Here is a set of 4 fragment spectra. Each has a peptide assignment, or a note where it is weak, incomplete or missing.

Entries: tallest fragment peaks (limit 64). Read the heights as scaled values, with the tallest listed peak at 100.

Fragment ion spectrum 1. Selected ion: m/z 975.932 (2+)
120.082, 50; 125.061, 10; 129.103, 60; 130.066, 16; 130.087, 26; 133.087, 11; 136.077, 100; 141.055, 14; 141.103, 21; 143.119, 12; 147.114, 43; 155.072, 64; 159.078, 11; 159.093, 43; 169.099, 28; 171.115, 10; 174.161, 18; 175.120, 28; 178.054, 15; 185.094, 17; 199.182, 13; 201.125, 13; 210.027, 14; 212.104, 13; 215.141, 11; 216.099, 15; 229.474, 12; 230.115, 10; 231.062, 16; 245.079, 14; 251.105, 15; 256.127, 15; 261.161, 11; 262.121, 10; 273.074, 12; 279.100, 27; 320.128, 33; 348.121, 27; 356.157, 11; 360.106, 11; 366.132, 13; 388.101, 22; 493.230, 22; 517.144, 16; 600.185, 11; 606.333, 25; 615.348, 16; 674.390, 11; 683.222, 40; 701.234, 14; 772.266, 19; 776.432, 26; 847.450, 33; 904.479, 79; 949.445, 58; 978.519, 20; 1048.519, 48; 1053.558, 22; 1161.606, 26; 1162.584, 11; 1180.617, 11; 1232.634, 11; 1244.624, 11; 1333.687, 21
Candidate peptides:
- FGDYQC[+58.0055]NSAMGISQMLK, 50%
- another sequence or form, 50%
Peaks accounted for: 147.114 y1, 606.333 y5, 776.432 y7, 978.519 y9, 320.128 b3, 772.266 b6, 129.103 y1-H2O, 130.087 y1-NH3, 1048.519 y10-NH3, 120.082 immonium F, 136.077 immonium Y

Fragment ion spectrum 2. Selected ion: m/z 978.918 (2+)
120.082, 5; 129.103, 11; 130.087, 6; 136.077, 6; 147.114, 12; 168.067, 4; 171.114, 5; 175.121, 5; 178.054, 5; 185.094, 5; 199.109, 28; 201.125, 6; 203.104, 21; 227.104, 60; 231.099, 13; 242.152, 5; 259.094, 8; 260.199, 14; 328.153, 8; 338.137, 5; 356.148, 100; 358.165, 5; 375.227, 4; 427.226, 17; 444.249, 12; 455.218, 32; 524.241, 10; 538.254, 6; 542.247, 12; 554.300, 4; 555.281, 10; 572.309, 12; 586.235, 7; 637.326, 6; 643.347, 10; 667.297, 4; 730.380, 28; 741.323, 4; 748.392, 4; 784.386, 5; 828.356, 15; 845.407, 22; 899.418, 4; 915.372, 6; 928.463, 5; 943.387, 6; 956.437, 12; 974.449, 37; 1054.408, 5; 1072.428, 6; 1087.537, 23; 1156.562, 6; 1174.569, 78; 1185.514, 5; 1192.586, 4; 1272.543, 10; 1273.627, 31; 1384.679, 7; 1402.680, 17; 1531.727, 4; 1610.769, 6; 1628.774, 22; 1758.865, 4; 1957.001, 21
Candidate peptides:
- TEPEEVSIEDSAQS[Phospho]DLK, 99%
Formula: C77H126N19O38P
Cleavages seen: 12 of 16
From protein: Gamma-interferon-inducible protein 16 (IFI16, Q16666)
Residues: 562-578
Residues whose order the peaks leave open: T1-E2, A12-S14
Peaks accounted for: 147.114 y1, 260.199 y2, 375.227 y3, 741.323 y6, 828.356 y7, 943.387 y8, 1072.428 y9, 1185.514 y10, 1272.543 y11, 231.099 b2, 328.153 b3, 586.235 b5, 129.103 y1-H2O, 130.087 y1-NH3, 444.249 y4-H3PO4, 572.309 y5-H3PO4, 643.347 y6-H3PO4, 730.380 y7-H3PO4, 845.407 y8-H3PO4, 974.449 y9-H3PO4, 1054.408 y9-H2O, 1087.537 y10-H3PO4, 1174.569 y11-H3PO4, 1273.627 y12-H3PO4, 637.326 y12-H3PO4++, 1402.680 y13-H3PO4, 1531.727 y14-H3PO4, 1628.774 y15-H3PO4, 667.297 b6-H2O, 203.104 a2, 199.109 internal EP-CO, 201.125 internal SI, 227.104 internal EP, 259.094 internal EE, 338.137 internal EPE-H2O, 356.148 internal EPE, 358.165 internal EEV, 455.218 internal PEEV, 542.247 internal PEEVS

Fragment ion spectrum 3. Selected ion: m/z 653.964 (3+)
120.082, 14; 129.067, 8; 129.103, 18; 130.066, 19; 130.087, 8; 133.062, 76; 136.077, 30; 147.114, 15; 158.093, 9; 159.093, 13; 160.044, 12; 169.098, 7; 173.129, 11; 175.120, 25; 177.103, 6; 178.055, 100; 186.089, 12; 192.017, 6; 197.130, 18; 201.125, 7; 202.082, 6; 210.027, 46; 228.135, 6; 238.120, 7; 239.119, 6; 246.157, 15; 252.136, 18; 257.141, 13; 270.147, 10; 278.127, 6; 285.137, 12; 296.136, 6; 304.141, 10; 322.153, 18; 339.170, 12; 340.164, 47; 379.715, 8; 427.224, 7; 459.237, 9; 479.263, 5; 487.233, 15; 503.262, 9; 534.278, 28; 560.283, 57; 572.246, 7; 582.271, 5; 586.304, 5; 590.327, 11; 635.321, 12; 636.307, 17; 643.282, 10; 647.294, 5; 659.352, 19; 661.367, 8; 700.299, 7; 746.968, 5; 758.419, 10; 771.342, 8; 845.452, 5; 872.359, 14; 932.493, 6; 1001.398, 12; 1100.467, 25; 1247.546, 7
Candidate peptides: unknown

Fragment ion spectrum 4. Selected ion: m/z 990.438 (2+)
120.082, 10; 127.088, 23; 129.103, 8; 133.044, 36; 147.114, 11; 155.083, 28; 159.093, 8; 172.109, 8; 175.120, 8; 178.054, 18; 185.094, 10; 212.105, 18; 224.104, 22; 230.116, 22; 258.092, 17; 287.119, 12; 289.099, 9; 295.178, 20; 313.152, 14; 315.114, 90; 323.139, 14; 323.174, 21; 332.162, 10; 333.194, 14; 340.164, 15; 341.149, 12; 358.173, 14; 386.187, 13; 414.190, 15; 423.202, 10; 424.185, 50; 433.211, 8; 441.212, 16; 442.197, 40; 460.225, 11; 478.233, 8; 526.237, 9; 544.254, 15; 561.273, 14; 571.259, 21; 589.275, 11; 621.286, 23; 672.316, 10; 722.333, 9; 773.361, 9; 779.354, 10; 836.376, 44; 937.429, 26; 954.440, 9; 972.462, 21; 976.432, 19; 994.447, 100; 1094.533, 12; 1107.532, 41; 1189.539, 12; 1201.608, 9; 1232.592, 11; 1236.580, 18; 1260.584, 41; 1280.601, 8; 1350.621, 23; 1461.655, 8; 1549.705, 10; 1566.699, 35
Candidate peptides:
- SAGPSEMTRGRQ[+0.9840]NPSSC[+58.0055]R, 35%
- SAGPSEMTRGRQNPSSC[+58.0055]R at M+1, 10%
- SAGPSEMTRGRQN[+0.9840]PSSC[+58.0055]R, 5%
- another sequence or form, 50%
The extra dalton could be deamidation or an isotope peak.
Peaks accounted for for the first candidate: 175.120 y1, 313.152 b4, 779.354 b15++, 621.286 b12-H2O++

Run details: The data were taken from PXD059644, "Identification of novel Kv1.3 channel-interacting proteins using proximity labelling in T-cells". The sample is from Homo sapiens. Proximity-labelling proteomics to find proteins interacting with the Kv1.3 potassium channel in Jurkat T cells. TurboID was fused to the N or C terminus of Kv1.3, or to a C-terminal fusion lacking the PDZ-binding motif, and stably expressed. Biotinylated proteins (streptavidin pull-down) and whole-cell proteomes were compared with untransduced control cells (n=3 per group). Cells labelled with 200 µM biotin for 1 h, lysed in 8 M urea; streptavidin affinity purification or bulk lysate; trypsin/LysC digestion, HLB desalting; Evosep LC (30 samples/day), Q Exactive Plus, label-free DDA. The proteins had been digested by trypsin. These are deconvoluted peaks, so an ion of higher charge, the precursor included, can appear at its 1+ m/z.